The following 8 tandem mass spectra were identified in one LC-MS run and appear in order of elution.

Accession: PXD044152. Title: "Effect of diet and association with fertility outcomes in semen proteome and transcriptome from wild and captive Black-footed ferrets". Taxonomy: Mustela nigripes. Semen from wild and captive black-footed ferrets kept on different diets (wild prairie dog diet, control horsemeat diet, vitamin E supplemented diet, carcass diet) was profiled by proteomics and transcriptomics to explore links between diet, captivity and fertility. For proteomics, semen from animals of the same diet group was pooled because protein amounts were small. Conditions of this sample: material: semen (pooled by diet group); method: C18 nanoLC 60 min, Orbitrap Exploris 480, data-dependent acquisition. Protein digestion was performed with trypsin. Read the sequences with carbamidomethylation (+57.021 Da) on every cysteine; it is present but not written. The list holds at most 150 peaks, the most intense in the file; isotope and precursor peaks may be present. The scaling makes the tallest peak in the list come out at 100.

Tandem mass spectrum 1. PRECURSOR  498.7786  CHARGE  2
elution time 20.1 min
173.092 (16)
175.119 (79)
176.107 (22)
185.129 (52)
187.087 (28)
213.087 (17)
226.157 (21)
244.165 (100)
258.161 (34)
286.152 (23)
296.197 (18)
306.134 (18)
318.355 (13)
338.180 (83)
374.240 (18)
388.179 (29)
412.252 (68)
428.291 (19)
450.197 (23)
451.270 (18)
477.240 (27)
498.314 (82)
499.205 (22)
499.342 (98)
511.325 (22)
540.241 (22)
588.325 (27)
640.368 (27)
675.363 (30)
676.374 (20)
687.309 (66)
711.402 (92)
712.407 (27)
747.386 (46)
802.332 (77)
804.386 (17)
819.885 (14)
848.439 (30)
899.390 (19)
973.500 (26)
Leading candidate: VWAEVPAPK [99%]
Calculated mass: 995.5440 Da | Precursor mass error: -1.4 ppm | Backbone bonds with an ion: 5 of 8
Annotation:
y2	244.165
a2	258.161
b2	286.152
y4	412.252
y5	511.325
y6	640.368
y7	711.402
y7 iso1	712.407
Likely interfering peptide: VPDFSDYR, 2+, precursor 499.73. Ions: y1 175.119, y2 338.180, y4 540.241, y5 687.309, y6 802.332, y7 899.390

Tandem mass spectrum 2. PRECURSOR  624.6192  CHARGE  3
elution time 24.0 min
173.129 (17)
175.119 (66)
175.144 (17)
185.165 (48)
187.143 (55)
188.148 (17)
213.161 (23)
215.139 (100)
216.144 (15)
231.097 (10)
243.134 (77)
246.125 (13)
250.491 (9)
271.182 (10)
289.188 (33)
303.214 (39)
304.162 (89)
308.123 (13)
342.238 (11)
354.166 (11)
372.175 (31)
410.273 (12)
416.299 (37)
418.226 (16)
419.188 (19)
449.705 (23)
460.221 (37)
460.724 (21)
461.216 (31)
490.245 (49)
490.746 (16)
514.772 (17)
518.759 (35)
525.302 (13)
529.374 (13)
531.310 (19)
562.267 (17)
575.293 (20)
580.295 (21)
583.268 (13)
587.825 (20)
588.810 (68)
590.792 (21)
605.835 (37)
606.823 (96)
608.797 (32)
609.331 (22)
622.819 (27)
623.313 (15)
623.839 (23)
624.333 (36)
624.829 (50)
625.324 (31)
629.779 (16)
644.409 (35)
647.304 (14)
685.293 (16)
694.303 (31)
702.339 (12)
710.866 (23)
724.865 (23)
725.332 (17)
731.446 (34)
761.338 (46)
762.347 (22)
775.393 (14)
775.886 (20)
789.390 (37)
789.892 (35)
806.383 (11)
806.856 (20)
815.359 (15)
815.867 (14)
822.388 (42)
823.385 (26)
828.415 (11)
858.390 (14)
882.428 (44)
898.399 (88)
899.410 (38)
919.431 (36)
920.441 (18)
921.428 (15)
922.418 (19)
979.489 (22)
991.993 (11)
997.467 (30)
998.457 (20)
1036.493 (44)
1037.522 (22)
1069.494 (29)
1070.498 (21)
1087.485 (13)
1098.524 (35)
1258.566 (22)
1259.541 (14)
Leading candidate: IEELECTVHNLDDER [99%]
Calculated mass: 1870.8367 Da | Precursor mass error: -0.5 ppm | Backbone bonds with an ion: 12 of 14
Annotation:
y1	175.119
a2	215.139
a2 iso1	216.144
b2	243.134
y2	304.162
b3-H2O	354.166
b3	372.175
y3	419.188
y7 2+	449.705
y10 2+	629.779
y5	647.304
y11-H2O 2+	685.293
y11 2+	694.303
y6	761.338
y6 iso1	762.347
y13-NH3 2+	806.856
y13 2+	815.359
y13 2+ iso1	815.867
y7	898.399
y7 iso1	899.410
y8	997.467
y9	1098.524
y10	1258.566

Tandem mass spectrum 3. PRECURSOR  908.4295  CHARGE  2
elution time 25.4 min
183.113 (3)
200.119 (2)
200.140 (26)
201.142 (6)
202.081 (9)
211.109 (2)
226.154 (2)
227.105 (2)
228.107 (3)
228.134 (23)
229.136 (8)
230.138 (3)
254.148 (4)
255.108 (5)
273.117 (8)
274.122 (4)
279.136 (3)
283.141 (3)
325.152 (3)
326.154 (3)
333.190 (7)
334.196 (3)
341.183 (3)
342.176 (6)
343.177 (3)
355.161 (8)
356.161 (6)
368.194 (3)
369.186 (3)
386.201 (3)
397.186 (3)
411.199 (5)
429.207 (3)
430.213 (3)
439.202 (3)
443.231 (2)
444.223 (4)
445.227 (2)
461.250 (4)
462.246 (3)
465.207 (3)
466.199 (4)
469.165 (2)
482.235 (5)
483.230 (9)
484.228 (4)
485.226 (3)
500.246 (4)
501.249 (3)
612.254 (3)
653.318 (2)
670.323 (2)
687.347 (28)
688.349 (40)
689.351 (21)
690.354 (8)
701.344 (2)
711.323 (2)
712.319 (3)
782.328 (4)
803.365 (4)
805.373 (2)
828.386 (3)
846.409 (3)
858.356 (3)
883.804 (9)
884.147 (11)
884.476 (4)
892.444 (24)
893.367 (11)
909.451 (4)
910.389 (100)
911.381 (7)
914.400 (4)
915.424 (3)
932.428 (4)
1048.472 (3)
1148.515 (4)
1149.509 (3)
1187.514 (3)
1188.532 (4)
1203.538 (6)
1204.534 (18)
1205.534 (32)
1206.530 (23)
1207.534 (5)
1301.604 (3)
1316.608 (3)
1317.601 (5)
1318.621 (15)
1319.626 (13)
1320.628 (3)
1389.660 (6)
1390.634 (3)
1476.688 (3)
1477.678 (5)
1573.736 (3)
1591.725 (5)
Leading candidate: NLNSAIGTDQDPEQWK [99%]
Calculated mass: 1814.8435 Da | Precursor mass error: +0.5 ppm | Backbone bonds with an ion: 8 of 15
Annotation:
a2	200.140
a2 iso1	201.142
b2-NH3	211.109
b2	228.134
b2 iso1	229.136
b2 iso2	230.138
int. NSA-H2O	255.108
int. NSA	273.117
int. NSA iso1	274.122
b3-NH3	325.152
y2	333.190
y2 iso1	334.196
b3	342.176
b3 iso1	343.177
int. PEQ	355.161
int. LNSA	386.201
b4-H2O	411.199
b4	429.207
y3-NH3	444.223
y3-NH3 iso1	445.227
y3	461.250
b5-H2O	482.235
b5	500.246
b5 iso1	501.249
b7-NH3	653.318
y5-NH3	670.323
y5	687.347
y10	1203.538
y11	1316.608

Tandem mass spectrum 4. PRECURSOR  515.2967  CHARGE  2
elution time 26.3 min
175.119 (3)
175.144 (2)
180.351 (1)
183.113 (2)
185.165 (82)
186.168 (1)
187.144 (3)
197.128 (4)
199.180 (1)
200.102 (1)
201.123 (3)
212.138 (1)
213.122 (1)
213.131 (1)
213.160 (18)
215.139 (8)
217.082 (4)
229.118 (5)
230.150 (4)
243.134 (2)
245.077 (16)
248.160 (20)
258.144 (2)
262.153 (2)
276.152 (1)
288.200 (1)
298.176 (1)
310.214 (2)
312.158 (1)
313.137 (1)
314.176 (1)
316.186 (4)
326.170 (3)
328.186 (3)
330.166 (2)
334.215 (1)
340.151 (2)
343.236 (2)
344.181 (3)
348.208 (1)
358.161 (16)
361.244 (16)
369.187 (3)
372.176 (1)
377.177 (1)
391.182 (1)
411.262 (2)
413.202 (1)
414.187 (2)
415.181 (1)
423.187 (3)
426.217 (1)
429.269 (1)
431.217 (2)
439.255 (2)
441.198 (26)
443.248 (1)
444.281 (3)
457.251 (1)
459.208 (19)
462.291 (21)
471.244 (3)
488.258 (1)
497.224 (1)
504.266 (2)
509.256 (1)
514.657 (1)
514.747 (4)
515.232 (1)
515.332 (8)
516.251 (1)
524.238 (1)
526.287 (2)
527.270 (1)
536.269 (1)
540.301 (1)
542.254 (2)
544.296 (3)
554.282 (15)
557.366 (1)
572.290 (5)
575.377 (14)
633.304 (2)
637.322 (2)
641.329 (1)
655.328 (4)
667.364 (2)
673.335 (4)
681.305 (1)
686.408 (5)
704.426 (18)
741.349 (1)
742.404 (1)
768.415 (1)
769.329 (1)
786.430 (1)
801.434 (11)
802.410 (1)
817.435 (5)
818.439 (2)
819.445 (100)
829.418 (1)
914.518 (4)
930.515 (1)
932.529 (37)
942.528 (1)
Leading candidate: VLLAELDEK [95%]
Calculated mass: 1028.5754 Da | Precursor mass error: +3.4 ppm | Backbone bonds with an ion: 6 of 8
Annotation:
a2	185.165
a2 iso1	186.168
b2	213.160
y2-H2O	258.144
y2	276.152
y3	391.182
y8-NH3 2+	457.251
y4	504.266
y5	633.304
y7	817.435
y7 iso1	818.439
y8	930.515

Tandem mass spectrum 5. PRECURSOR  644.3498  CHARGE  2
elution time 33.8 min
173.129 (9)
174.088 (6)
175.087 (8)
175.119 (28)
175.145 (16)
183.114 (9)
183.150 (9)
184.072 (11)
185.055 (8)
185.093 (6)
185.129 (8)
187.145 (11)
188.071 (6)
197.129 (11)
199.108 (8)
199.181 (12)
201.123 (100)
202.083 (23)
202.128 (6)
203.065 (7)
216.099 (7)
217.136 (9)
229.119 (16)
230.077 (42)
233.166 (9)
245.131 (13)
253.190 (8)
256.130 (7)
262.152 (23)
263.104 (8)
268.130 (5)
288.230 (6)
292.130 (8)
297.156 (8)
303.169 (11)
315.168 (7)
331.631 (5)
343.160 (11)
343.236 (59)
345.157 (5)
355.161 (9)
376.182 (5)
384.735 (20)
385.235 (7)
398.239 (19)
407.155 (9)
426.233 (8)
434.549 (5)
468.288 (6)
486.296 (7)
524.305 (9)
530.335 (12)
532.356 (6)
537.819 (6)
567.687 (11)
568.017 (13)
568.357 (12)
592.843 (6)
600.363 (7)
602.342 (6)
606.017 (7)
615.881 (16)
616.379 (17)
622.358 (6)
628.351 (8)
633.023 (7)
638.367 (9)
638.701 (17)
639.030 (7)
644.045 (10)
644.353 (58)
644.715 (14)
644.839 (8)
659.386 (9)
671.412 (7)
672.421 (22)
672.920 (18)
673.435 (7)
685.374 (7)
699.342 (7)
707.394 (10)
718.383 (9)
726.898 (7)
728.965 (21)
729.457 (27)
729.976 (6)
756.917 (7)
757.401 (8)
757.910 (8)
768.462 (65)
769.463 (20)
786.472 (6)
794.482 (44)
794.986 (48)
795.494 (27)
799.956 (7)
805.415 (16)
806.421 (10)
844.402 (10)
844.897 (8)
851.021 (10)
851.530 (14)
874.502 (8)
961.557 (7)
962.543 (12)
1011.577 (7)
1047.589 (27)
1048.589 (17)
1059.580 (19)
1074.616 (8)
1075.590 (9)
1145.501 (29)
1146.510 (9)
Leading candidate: DISGFPASGIPVK [90%]
Calculated mass: 1286.6871 Da | Precursor mass error: -1.6 ppm | Backbone bonds with an ion: 5 of 12
Annotation:
a2	201.123
a2 iso1	202.128
int. ASG	216.099
b2	229.119
int. PAS	256.130
int. SGF	292.130
y3	343.236
b4-H2O	355.161
y8 2+	384.735
y8 2+ iso1	385.235
int. PASGI	426.233
y6	600.363
parent 2+	644.353
y7	671.412
y8	768.462
y8 iso1	769.463
y11	1059.580

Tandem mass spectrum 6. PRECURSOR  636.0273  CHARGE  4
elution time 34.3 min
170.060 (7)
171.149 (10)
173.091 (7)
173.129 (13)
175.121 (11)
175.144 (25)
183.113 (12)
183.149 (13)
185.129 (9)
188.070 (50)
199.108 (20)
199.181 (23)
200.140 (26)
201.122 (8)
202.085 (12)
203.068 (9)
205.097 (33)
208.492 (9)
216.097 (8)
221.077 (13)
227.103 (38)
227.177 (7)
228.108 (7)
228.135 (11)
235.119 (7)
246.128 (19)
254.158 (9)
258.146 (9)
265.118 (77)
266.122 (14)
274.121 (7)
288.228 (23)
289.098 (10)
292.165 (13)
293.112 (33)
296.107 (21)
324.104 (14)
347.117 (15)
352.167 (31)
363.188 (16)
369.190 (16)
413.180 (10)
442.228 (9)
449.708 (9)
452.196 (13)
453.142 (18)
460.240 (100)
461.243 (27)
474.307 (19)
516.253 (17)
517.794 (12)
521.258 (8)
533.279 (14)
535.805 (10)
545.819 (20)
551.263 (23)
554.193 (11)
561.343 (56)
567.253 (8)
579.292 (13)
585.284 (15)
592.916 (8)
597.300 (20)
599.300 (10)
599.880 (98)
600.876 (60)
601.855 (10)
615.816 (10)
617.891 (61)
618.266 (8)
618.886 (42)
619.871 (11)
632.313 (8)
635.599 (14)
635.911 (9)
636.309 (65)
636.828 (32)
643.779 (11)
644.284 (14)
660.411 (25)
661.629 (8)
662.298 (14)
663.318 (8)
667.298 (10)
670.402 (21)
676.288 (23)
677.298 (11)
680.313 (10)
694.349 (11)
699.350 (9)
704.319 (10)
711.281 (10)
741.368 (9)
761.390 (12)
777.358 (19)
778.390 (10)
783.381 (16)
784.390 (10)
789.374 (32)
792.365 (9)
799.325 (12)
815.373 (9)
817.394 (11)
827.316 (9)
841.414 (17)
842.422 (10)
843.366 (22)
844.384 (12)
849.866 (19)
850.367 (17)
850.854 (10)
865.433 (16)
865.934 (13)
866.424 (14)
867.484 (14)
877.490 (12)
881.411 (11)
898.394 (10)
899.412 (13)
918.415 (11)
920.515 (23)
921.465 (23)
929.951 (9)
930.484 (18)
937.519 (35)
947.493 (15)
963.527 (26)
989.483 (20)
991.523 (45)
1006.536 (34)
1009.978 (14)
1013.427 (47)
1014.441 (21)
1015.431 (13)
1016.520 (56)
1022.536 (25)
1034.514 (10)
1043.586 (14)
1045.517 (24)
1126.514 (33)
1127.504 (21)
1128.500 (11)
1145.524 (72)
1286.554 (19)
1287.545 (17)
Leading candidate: YECYKVPEWCLDDWHPSEK [99%]
Calculated mass: 2540.0777 Da | Precursor mass error: +0.9 ppm | Backbone bonds with an ion: 12 of 18
Annotation:
y3-H2O 2+	173.091
y2-H2O	258.146
a2	265.118
a2 iso1	266.122
b2	293.112
y3	363.188
b6-H2O 2+	413.180
y4-H2O	442.228
y7 2+	449.708
int. CYK	452.196
b3	453.142
y4	460.240
y4 iso1	461.243
int. CYKV	551.263
y5-H2O	579.292
y5	597.300
y10 2+	643.779
y10 2+ iso1	644.284
y6	783.381
y6 iso1	784.390
a6	815.373
b6	843.366
y13 2+	849.866
y13 2+ iso1	850.367
y7	898.394
y14 2+	899.412
y8	1013.427
y9	1126.514
y10	1286.554

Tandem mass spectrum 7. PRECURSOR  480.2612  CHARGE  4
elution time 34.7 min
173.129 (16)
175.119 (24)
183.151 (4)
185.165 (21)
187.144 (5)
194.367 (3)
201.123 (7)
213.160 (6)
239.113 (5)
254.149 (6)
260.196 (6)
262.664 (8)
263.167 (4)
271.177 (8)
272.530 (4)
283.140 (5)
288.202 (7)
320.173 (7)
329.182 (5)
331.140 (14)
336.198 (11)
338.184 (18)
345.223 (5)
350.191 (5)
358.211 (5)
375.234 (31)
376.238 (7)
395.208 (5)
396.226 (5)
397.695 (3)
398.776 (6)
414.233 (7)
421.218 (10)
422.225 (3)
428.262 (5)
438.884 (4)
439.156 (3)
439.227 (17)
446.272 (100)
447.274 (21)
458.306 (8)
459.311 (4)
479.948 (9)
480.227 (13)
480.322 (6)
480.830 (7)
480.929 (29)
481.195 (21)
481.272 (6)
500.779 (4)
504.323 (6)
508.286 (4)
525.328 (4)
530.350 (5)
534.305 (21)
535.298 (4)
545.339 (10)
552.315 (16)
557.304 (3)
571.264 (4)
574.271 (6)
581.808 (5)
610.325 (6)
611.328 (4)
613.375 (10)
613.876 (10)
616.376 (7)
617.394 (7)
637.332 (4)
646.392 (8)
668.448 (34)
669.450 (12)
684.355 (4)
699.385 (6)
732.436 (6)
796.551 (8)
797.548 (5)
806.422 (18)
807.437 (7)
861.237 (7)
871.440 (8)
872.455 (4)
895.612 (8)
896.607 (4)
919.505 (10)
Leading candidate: SLHTLFGDKLCTVASLR [99%]
Calculated mass: 1917.0142 Da | Precursor mass error: +0.8 ppm | Backbone bonds with an ion: 15 of 16
Annotation:
a2	173.129
y1	175.119
b2	201.123
int. HT	239.113
y2-NH3	271.177
y2	288.202
b3-H2O	320.173
b3	338.184
b6 2+	350.191
y3-NH3	358.211
y3	375.234
y3 iso1	376.238
y7-NH3 2+	395.208
int. GDKL	414.233
b4-H2O	421.218
b4-H2O iso1	422.225
y4-H2O	428.262
b4	439.227
y4	446.272
y4 iso1	447.274
b5-H2O	534.305
y5	545.339
b5	552.315
y10 2+	581.808
y11 2+	610.325
y6	646.392
b6	699.385
y7	806.422
b8	871.440
b16 2+	872.455
y8	919.505
Likely interfering peptide: LVSGWVKPIIIGR, 3+, precursor 479.97. Ions: b2 213.160, y3 345.223, y4 458.306, y6 668.448, y8 895.612

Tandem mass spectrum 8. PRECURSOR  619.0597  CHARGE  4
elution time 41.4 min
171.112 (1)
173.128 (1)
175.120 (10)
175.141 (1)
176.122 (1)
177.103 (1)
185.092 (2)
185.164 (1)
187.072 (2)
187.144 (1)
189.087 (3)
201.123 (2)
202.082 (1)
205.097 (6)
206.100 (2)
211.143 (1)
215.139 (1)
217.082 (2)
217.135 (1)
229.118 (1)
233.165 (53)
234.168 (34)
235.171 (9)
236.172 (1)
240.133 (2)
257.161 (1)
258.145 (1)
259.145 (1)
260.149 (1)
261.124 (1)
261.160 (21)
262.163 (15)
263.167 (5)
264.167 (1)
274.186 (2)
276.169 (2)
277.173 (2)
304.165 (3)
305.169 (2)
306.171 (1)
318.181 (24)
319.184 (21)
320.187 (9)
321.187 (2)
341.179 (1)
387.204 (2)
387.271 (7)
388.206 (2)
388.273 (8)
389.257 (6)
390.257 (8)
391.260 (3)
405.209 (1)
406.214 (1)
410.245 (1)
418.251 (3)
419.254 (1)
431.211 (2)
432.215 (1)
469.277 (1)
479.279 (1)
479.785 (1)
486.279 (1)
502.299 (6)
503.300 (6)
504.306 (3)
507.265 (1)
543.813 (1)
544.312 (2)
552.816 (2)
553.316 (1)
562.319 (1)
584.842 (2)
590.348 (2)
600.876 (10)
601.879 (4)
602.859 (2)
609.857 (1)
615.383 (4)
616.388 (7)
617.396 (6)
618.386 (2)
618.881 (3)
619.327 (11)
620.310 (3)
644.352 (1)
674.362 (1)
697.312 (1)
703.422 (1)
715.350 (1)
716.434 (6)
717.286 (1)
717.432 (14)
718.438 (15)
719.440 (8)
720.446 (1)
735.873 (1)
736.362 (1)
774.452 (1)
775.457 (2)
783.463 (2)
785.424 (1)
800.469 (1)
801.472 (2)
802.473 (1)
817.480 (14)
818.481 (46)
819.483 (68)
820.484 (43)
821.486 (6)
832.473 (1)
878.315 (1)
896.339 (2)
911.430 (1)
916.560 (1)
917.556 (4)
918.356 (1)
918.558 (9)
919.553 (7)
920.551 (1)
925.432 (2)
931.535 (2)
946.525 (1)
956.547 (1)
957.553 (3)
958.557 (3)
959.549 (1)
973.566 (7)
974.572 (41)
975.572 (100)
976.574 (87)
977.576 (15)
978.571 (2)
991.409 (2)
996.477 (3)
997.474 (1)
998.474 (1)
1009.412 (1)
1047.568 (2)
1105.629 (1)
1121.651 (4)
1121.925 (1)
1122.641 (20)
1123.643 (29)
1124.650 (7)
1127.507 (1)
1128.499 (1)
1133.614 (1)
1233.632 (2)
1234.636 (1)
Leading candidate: SEITHELDAMIGETNELTDVKK [90%]
Calculated mass: 2472.2054 Da | Precursor mass error: +1.7 ppm | Backbone bonds with an ion: 13 of 21
Annotation:
a2	189.087
b2	217.082
b4	431.211
y5	590.348
b6	697.312
y6	703.422
y19 3+	715.350
y7	832.473
b8	925.432
y8	946.525
b9	996.477
b9 iso1	997.474
b9 iso2	998.474
y9	1047.568
b10	1127.507
y11	1233.632
y11 iso1	1234.636